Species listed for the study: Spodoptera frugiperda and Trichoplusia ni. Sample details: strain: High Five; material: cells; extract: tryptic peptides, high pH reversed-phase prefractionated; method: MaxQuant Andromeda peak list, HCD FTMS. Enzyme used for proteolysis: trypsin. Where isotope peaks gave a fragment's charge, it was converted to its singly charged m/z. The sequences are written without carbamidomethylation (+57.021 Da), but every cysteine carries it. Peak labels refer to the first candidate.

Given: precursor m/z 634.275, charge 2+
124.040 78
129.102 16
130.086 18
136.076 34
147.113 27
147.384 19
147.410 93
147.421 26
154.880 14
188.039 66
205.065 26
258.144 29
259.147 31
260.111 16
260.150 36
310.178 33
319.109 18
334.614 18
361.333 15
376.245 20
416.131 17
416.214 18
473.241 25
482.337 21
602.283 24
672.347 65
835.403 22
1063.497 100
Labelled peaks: y1 +K 147.11, y2 +Y 310.18, y3 +Y 473.24, y5 +AQ 672.35, y6 +Y 835.40, y8 +NN 1063.50, b2 +GM(ox) 205.07, b3 +N 319.11, y1-18 129.10, y1-17 130.09, b4-17 416.13, prec-64^2 602.28, immonium Y 136.08
Call: GM(ox)NNYAQYYK
Posterior probability: 99%
Modified residues: oxidation on M2
Molecular formula: C56H78N14O18S
Calculated mass: 1266.5339 Da
Share of listed intensity explained: 46%
Bonds covered: 7 of 9
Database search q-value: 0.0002
Observed mass: 1266.535 Da
Order not fixed by the main ion series: G1-M2, A6-Q7